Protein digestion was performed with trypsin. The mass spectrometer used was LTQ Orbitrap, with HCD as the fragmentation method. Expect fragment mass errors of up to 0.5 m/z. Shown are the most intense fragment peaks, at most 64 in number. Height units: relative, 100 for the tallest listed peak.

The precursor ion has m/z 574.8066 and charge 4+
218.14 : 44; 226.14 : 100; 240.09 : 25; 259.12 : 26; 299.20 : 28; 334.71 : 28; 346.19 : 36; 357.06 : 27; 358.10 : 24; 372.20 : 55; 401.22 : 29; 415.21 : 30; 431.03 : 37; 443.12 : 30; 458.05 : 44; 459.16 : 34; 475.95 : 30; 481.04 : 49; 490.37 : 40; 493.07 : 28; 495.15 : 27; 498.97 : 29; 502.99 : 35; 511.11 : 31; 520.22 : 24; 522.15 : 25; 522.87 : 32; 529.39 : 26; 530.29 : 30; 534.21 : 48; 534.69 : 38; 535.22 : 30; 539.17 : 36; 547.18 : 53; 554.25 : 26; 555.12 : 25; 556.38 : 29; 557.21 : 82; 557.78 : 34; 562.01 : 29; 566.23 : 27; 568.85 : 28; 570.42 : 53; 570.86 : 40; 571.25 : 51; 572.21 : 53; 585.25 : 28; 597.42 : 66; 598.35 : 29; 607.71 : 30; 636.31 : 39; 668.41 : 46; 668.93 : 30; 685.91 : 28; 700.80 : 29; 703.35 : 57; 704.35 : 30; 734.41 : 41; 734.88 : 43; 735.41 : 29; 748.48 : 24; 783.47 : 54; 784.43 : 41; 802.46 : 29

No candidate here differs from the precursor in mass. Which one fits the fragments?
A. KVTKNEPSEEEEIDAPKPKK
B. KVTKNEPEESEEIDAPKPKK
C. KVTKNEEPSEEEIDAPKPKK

The answer is C. Looking at matched b and y ions, we get 11 for A, 12 for B and 15 for C.

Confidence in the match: 0.99
Labelled peaks: y3 +PKK 372.20 | y5 +PK 597.42 | y5^2 299.20 | y6 +A 668.41 | y6^2 334.71 | y7 +D 783.47 | y12^2 685.91 | y13^2 +P 734.88 | b7^2 415.21 | b10^2 +PSE 572.21 | b11^2 +E 636.31 | b12^2 +E 700.80 | b13-H2O^2 748.48 | p-H2O^4 570.42 | y5 13C 598.35